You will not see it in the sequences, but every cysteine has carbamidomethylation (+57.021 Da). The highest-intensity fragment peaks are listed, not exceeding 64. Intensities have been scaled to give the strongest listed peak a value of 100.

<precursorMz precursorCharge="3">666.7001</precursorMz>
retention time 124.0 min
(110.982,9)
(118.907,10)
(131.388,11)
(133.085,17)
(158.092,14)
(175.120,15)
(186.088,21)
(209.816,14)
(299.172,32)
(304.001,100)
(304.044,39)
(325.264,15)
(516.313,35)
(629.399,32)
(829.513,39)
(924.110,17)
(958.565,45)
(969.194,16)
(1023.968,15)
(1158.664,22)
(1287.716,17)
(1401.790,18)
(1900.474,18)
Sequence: NALVANQESLESLLELVR
Confidence: almost certain
Other possibilities: none found
Modified residues: none
Chemical formula: C86H148N24O30
Theoretical neutral mass: 1997.0793 Da
Error: -0.4 ppm
Matched intensity: 48%
Bonds covered: 9 of 17
Precursor neutral mass: 1997.078 Da
Order taken from the database: N1-A2, V4-Q7, S9-L10, S12-L13, E15-V17
Labelled peaks:
- 175.120: y1
- 516.313: y4
- 629.399: y5
- 829.513: y7
- 958.565: y8
- 1158.664: y10
- 1287.716: y11
- 186.088: b2
- 299.172: b3
- 158.092: a2

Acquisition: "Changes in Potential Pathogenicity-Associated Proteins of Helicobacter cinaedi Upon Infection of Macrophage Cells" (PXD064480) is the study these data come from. The sample analysed here came from Helicobacter cinaedi CCUG 18818 = ATCC BAA-847. The sample: strain: ATCC BAA-847. The proteins were cleaved with trypsin. Data acquired on Q Exactive HF.